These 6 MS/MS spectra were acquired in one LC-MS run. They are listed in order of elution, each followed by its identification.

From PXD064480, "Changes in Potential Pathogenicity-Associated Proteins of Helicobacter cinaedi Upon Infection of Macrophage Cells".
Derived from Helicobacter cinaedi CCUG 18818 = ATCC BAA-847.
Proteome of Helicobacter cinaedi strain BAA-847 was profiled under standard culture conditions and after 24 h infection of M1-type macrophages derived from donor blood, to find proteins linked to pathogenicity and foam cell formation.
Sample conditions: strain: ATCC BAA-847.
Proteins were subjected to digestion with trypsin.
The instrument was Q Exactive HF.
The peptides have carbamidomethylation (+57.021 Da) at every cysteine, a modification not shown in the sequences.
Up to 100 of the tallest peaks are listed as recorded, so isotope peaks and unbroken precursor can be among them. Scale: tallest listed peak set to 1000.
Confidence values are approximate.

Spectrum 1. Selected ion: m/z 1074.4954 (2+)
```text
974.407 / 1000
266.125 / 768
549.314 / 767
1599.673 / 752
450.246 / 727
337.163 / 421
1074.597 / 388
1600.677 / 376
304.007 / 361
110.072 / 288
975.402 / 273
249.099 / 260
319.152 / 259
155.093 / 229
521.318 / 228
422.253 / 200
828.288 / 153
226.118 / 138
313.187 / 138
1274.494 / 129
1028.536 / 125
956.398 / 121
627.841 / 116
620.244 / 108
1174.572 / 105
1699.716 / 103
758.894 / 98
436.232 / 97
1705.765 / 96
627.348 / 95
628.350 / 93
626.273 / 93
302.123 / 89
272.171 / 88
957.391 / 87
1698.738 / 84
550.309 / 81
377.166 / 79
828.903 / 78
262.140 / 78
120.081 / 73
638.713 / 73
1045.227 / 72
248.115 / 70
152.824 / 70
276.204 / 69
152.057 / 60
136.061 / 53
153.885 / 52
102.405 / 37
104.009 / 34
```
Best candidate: HQAIVPEVANDPQENEN(deam)DK
ID confidence: 0.85
Not ruled out: HQAIVPEVANDPQEN(deam)ENDK, 0.10
Modifications: deamidation on N17 | Species: Helicobacter cinaedi | Precursor neutral mass: 2146.976 Da
Peak annotations, assuming the first: 974.407: y8+, 266.125: b2+, 549.314: b5+, 1599.673: y14+, 450.246: b4+, 337.163: b3+, 1600.677: y14+ 13C, 110.072: imm. H, 975.402: y8+ 13C, 249.099: b2-NH3+, 319.152: b3-H2O+, 521.318: a5+, 422.253: a4+, 226.118: internal PQ, 313.187: internal QAI, 1274.494: y11+, 956.398: y8-H2O+, 620.244: y5+, 1174.572: b11+, 626.273: internal PEVAND, 1698.738: y15+, 377.166: y3+, 262.140: y2+, 248.115: b2-H2O+

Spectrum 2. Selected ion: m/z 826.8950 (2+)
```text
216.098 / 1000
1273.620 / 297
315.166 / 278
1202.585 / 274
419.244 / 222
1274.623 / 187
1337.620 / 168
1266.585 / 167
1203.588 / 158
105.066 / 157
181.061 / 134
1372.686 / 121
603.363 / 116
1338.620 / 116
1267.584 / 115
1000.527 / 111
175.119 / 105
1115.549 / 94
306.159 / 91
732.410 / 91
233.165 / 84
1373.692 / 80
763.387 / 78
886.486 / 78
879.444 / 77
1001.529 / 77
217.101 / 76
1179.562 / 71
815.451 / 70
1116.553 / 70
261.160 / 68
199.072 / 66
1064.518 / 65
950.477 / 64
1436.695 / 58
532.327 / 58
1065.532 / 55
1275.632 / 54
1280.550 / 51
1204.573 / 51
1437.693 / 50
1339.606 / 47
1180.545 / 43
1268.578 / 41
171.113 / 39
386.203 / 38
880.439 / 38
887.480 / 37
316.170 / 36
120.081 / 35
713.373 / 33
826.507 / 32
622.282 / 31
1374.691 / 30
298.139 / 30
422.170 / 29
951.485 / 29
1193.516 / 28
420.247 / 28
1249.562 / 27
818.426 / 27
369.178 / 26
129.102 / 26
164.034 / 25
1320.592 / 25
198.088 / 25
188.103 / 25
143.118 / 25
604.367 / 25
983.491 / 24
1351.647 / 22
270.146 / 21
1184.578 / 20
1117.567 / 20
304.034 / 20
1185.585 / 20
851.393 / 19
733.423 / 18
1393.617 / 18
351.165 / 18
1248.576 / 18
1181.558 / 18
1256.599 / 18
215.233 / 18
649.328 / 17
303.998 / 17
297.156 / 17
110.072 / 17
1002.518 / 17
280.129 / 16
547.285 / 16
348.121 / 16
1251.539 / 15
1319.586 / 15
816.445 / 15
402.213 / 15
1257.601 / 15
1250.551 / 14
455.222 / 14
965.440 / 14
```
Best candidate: SQVASDNAM(ox)EAILMR with an M+1 precursor
ID confidence: 0.99
Modifications: oxidation on M9 | Species: Helicobacter cinaedi | Precursor neutral mass: 1651.775 Da (M+1 peak)
Peak annotations: 216.098: b2+, 1273.620: y12-CH4SO+, 315.166: b3+, 1202.585: y11-CH4SO+, 419.244: y3+, 1274.623: y12-CH4SO+ 13C, 1337.620: y12+, 1266.585: y11+, 1203.588: y11-CH4SO+ 13C, 1372.686: y13-CH4SO+, 603.363: y5+, 1338.620: y12+ 13C, 1267.584: y11+ 13C, 1000.527: y9-CH4SO+, 175.119: y1+, 1115.549: y10-CH4SO+, 306.159: y2+, 732.410: y6+, 1373.692: y13-CH4SO+ 13C, 886.486: y8-CH4SO+, 879.444: y7+, 1001.529: y9-CH4SO+ 13C, 217.101: b2+ 13C, 1179.562: y10+, 1116.553: y10-CH4SO+ 13C, 199.072: b2-NH3+, 1064.518: y9+, 950.477: y8+, 1436.695: y13+, 532.327: y4+, 1275.632: y12-CH4SO+ 13C2, 1437.693: y13+ 13C, 1268.578: y11+ 13C2, 171.113: internal VA, 386.203: b4+, 880.439: y7+ 13C, 316.170: b3+ 13C, 1374.691: y13-CH4SO+ 13C2, 298.139: b3-NH3+, 951.485: y8+ 13C, 420.247: y3+ 13C, 1249.562: y11-NH3+, 369.178: b4-NH3+, 1320.592: y12-NH3+, 198.088: b2-H2O+, 188.103: a2+, 143.118: internal VA-CO, 604.367: y5+ 13C, 1248.576: y11-H2O+, 297.156: b3-H2O+, 348.121: internal AM(ox)E, 402.213: y3-NH3+, 455.222: b5-H2O+

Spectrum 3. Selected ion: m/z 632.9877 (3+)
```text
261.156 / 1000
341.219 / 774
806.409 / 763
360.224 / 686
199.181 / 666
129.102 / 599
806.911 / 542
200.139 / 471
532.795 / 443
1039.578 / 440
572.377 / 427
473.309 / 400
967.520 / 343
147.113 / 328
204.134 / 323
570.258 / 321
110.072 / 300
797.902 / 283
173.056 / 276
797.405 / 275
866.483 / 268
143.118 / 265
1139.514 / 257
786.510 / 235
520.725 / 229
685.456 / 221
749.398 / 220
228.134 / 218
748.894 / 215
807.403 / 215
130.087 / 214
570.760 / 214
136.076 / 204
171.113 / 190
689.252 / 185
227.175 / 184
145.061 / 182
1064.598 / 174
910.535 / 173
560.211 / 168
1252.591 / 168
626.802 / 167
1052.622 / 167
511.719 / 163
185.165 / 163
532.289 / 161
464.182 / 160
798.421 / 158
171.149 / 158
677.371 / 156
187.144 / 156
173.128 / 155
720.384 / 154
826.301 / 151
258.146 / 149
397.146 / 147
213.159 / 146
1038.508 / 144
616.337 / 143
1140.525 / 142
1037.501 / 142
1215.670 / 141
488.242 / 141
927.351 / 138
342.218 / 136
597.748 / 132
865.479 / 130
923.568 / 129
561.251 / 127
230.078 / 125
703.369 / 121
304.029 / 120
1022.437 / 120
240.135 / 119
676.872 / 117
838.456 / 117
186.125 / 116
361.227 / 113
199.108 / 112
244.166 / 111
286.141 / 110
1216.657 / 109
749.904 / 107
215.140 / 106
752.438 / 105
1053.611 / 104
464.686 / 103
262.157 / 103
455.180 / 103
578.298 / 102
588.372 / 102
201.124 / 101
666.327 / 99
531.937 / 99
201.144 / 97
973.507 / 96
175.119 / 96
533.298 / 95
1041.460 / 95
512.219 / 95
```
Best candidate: DGLN(deam)GSHYEHTIVIVGGK
ID confidence: 0.90
Modifications: deamidation on N4 | Species: Helicobacter cinaedi | Precursor neutral mass: 1895.941 Da
Peak annotations: 261.156: y3+, 806.409: y15++, 360.224: y4+, 129.102: y1-H2O+, 806.911: y15++ 13C, 572.377: y6+, 473.309: y5+, 147.113: y1+, 204.134: y2+, 110.072: imm. H, 797.902: y15-H2O++ 13C, 173.056: b2+, 797.405: y15-H2O++, 786.510: y8+, 685.456: y7+, 749.398: y14++ 13C, 748.894: y14++, 130.087: y1-NH3+, 136.076: imm. Y, 145.061: a2+, 677.371: y12++ 13C, 720.384: y13++, 258.146: a3+, 397.146: internal N(deam)GSH, 1215.670: y11+, 597.748: b11-H2O++, 923.568: y9+, 676.872: y12++, 186.125: y2-H2O+, 361.227: y4+ 13C, 286.141: b3+, 749.904: y14++ 13C2, 262.157: y3+ 13C

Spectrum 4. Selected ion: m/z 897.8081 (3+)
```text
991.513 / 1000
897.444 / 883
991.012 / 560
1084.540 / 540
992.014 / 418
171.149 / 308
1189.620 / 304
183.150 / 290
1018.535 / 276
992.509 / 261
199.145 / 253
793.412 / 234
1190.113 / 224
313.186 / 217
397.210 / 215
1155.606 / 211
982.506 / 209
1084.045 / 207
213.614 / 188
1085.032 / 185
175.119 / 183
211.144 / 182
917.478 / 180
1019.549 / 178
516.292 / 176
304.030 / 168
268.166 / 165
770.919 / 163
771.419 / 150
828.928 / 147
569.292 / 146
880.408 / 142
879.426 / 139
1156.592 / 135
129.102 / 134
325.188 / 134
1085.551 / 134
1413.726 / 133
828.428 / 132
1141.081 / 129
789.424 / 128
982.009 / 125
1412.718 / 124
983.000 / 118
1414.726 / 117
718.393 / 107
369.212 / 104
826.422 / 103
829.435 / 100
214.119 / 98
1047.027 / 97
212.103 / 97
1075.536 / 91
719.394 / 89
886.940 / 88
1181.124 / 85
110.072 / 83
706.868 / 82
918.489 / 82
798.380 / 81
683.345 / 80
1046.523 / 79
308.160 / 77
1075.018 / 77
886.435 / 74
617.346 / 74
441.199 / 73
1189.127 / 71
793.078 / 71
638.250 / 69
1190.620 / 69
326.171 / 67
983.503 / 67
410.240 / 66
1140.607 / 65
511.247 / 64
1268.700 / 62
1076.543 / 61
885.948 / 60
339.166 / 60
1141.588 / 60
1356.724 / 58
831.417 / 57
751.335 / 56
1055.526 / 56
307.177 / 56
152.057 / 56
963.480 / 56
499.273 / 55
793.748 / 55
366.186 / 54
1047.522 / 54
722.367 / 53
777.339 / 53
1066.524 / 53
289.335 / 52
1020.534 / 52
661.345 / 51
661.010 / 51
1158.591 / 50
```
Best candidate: VVNPLGEPIDDKGSLHTQATTPLMR with an M+2 precursor
ID confidence: 0.99
Modifications: none | Species: Helicobacter cinaedi | Precursor neutral mass: 2690.402 Da (M+2 peak)
Peak annotations: 991.513: y18++ 13C, 991.012: y18++, 1084.540: y20++ 13C, 992.014: y18++ 13C2, 171.149: a2+, 1189.620: y22++ 13C, 183.150: internal PL-CO, 1018.535: y9+, 992.509: y18++ 13C3, 199.145: b2+, 793.412: y22+++ 13C, 1190.113: y22++ 13C2, 313.186: b3+, 397.210: internal PLGE, 1155.606: y10+, 982.506: y18-NH3++, 1084.045: y20++, 1085.032: y20++ 13C2, 175.119: y1+, 211.144: internal PL, 917.478: y8+, 516.292: y4+, 268.166: internal PLG, 770.919: y14++, 771.419: y14++ 13C, 828.928: y15++ 13C, 569.292: y10-H2O++, 325.188: internal NPL, 1413.726: y13+ 13C, 828.428: y15++, 789.424: y7+, 982.009: y18-H2O++, 1412.718: y13+, 983.000: y18-NH3++ 13C, 1414.726: y13+ 13C2, 718.393: y6+, 829.435: y15++ 13C2, 214.119: internal VN, 1047.027: y19-H2O++ 13C, 212.103: internal NP, 1075.536: y20-NH3++, 719.394: y6+ 13C, 110.072: imm. H, 706.868: y13++, 918.489: y8+ 13C, 1046.523: y19-H2O++, 1075.018: y20-H2O++, 617.346: y5+, 441.199: internal PIDD, 1189.127: y22++, 793.078: y22+++, 1190.620: y22++ 13C3, 326.171: internal PID, 983.503: y18-NH3++ 13C2, 410.240: b4+, 1140.607: y21++, 1268.700: y11+, 885.948: y16++, 1055.526: y19++, 499.273: y4-NH3+, 793.748: y22+++ 13C2, 1047.522: y19-H2O++ 13C2

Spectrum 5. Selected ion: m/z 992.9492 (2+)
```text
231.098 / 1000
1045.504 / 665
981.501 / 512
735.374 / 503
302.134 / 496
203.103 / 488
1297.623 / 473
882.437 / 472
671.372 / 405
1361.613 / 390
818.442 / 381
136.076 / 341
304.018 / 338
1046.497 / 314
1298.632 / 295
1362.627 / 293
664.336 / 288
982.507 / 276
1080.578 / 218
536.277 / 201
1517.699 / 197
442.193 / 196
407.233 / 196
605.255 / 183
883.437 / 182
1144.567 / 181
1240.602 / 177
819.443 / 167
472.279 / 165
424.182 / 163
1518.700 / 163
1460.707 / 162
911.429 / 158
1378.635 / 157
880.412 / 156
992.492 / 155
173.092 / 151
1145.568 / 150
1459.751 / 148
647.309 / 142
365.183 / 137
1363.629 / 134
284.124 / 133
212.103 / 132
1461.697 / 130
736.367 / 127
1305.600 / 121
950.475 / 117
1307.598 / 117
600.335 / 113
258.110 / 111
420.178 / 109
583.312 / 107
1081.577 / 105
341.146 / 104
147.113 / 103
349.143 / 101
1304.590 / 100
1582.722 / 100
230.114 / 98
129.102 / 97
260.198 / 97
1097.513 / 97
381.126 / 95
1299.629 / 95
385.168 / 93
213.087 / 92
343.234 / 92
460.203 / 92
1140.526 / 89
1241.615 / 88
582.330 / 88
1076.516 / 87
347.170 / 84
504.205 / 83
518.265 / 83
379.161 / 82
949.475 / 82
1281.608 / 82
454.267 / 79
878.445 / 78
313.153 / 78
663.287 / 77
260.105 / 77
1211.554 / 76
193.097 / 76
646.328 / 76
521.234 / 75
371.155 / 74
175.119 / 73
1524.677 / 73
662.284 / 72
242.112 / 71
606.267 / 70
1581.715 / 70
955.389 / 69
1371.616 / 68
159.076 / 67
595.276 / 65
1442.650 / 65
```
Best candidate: TEATGYGCVYFAQEM(ox)LK with an M+1 precursor
ID confidence: 0.99
Modifications: oxidation on M15 | Species: Helicobacter cinaedi | Precursor neutral mass: 1983.884 Da (M+1 peak)
Peak annotations: 231.098: b2+, 1045.504: y8+, 981.501: y8-CH4SO+, 735.374: y6+, 302.134: b3+, 203.103: a2+, 1297.623: y11-CH4SO+, 882.437: y7+, 671.372: y6-CH4SO+, 1361.613: y11+, 818.442: y7-CH4SO+, 136.076: imm. Y, 1298.632: y11-CH4SO+ 13C, 1362.627: y11+ 13C, 664.336: y5+, 982.507: y8-CH4SO+ 13C, 1080.578: y9-CH4SO+, 536.277: y4+, 1517.699: y13-CH4SO+, 442.193: b5-H2O+, 407.233: y3+, 605.255: b6-H2O+, 883.437: y7+ 13C, 1144.567: y9+, 1240.602: y10-CH4SO+, 819.443: y7-CH4SO+ 13C, 472.279: y4-CH4SO+, 1518.700: y13-CH4SO+ 13C, 173.092: internal AT, 1145.568: y9+ 13C, 647.309: y5-NH3+, 1363.629: y11+ 13C2, 284.124: b3-H2O+, 212.103: internal ATG-H2O, 1305.600: y10+ 13C, 600.335: y5-CH4SO+, 258.110: internal QE, 1081.577: y9-CH4SO+ 13C, 147.113: y1+, 1304.590: y10+, 1582.722: y13+ 13C, 230.114: internal ATG, 129.102: y1-H2O+, 260.198: y2+, 1299.629: y11-CH4SO+ 13C2, 385.168: b4-H2O+, 213.087: b2-H2O+, 343.234: y3-CH4SO+, 460.203: b5+, 1241.615: y10-CH4SO+ 13C, 347.170: internal FAQ, 518.265: y4-H2O+, 379.161: internal TGYG, 663.287: b7-H2O+ 13C, 260.105: internal CV, 646.328: y5-H2O+, 1524.677: y12+, 662.284: b7-H2O+, 1581.715: y13+, 159.076: internal TG

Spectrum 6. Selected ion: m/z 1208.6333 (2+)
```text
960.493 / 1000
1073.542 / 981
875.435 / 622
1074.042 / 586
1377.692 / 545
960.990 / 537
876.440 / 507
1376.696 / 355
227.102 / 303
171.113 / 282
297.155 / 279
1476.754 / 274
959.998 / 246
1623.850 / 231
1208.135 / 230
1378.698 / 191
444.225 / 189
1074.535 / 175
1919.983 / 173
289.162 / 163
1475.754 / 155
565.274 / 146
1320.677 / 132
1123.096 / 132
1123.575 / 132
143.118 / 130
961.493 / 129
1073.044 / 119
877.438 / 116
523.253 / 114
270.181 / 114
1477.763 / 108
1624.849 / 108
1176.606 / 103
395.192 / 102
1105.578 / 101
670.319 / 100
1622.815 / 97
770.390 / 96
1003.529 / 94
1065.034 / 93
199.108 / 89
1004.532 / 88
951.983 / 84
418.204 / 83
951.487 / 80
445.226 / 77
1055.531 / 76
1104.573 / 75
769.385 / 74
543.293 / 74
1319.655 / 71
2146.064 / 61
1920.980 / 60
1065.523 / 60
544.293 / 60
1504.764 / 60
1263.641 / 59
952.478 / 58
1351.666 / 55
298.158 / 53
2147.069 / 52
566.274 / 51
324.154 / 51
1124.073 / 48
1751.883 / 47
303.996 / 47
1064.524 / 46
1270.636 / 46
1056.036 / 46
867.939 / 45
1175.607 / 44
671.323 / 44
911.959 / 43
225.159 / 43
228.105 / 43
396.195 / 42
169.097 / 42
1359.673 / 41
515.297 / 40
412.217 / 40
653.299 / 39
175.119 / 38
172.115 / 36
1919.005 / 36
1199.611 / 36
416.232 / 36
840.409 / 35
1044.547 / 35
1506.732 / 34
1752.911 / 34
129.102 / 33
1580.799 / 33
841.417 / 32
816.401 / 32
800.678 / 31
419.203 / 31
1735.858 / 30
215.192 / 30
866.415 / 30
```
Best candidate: AVVPEPAQ(deam)FVGGSATKPNVFEGGR with an M+1 precursor
ID confidence: 0.85
Not ruled out: another sequence or form, 0.15
Modifications: deamidation on Q8 | Species: Helicobacter cinaedi | Precursor neutral mass: 2415.252 Da (M+1 peak)
Peak annotations: 960.493: y19++, 1073.542: y21++, 875.435: y8+, 1074.042: y21++ 13C, 1377.692: y14+ 13C, 960.990: y19++ 13C, 876.440: y8+ 13C, 1376.696: y14+, 227.102: internal PE, 171.113: b2+, 1476.754: y15+ 13C, 1378.698: y14+ 13C2, 1074.535: y21++ 13C2, 1919.983: y19+, 289.162: y3+, 1475.754: y15+, 565.274: y5+, 143.118: a2+, 961.493: y19++ 13C2, 877.438: y8+ 13C2, 270.181: b3+, 1477.763: y15+ 13C2, 1176.606: y11+ 13C, 395.192: internal PEPA, 1105.578: y10+ 13C, 1622.815: y16+, 1003.529: y9+, 1065.034: y21-NH3++, 199.108: internal PE-CO, 1004.532: y9+ 13C, 951.983: y19-H2O++ 13C, 418.204: y4+, 951.487: y19-H2O++, 1055.531: b21-NH3++, 1104.573: y10+, 1319.655: y13+, 2146.064: y21+, 1920.980: y19+ 13C, 952.478: y19-H2O++ 13C2, 2147.069: y21+ 13C, 566.274: y5+ 13C, 324.154: internal PEP, 1751.883: b18+, 1064.524: y21-H2O++, 1056.036: b21-NH3++ 13C, 867.939: b18-NH3++, 1175.607: y11+, 911.959: y18++, 228.105: internal PE 13C, 396.195: internal PEPA 13C, 169.097: internal PA, 1359.673: y14-NH3+, 175.119: y1+, 172.115: b2+ 13C, 1199.611: prec-NH3++